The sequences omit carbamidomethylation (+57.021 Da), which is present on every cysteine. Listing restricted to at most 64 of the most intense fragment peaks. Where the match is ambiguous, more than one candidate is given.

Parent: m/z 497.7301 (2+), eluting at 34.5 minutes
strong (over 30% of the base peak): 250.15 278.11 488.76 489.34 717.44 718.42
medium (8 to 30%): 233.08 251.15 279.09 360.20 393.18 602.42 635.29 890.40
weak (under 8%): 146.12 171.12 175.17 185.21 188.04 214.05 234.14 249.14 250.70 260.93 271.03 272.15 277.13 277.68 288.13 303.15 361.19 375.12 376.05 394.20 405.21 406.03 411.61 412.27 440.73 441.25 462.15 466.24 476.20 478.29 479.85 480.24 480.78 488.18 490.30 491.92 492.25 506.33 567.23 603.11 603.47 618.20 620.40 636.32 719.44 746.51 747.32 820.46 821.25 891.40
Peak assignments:
| m/z | ion |
|---|---|
| 175.17 | y1 +R |
| 303.15 | y2 +Q |
| 360.20 | y3 +G |
| 602.42 | y5 +IE |
| 717.44 | y6 +D |
| 440.73 | y7²⁺ +Y |
| 278.11 | b2 +NY |
| 393.18 | b3 +D |
| 506.33 | b4 +I |
| 635.29 | b5 +E |
| 820.46 | b7 +GQ |
| 375.12 | b3-H2O |
| 488.18 | b4-H2O |
| 618.20 | b5-NH3 |
| 250.15 | a2 |
| 478.29 | a4 |
| 488.76 | prec-H2O²⁺ |
| 361.19 | y3 13C |
| 394.20 | b3 13C |
| 636.32 | b5 13C |
| 718.42 | y6 13C |
Interpretation: NYDIEGQR (prob. 99%)
Mods: none; Formula: C41H63N13O16; Calculated monoisotopic mass: 993.4516 Da; Error: -6.0 ppm; Bond coverage: 7 of 7; Protein: Ubiquitin-like domain-containing protein (AB1Y20_005040, A0AB34J318); Species: Prymnesium parvum; Neutral mass: 993.446 Da; Stretches of unproven order: none

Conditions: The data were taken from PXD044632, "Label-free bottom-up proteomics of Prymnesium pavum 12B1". Organism: Prymnesium parvum. The sample: strain: 12B1; material: lyophilized cell pellet; extract: tryptic peptides (urea/SDS lysate). The digesting enzyme was trypsin. Fragment spectra were generated by CID and measured on Orbitrap Fusion. Fragment m/z values are accurate only to about 0.5.